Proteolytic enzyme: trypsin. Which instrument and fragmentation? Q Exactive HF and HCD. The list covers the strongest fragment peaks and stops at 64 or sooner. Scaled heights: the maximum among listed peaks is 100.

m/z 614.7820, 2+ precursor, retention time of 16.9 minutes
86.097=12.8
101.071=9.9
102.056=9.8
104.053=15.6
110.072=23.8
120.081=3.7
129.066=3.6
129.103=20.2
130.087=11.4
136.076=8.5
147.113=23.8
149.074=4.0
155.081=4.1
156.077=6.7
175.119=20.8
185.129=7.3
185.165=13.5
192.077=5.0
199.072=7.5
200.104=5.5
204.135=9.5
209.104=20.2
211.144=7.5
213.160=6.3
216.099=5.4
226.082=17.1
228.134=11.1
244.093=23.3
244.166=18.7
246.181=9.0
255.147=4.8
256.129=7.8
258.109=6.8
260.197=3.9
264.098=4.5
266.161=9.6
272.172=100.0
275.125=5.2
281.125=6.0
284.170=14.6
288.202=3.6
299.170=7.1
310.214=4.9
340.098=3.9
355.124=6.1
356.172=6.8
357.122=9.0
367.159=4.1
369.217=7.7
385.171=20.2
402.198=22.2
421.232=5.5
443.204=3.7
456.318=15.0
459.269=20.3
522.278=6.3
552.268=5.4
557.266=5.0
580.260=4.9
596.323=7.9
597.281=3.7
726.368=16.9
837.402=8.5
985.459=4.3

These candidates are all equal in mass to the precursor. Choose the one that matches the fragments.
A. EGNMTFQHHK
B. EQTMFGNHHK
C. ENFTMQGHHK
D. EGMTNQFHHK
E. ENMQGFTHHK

Final answer: E, ENMQGFTHHK. Matching b and y ions: 3 for A, 4 for B, 5 for C, 3 for D and 7 for E.

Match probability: 99%
Ion assignments:
mz,ion
101.071,immonium Q
102.056,a1
104.053,immonium M
110.072,immonium H
120.081,immonium F
129.103,y1-H2O
130.087,y1-NH3
147.113,y1
216.099,a2
226.082,b2-H2O
244.093,b2
266.161,y2-H2O
284.170,y2
357.122,b3-H2O
421.232,y3
443.204,int GFTH
522.278,y4
726.368,y6
837.402,y7-NH3
985.459,y8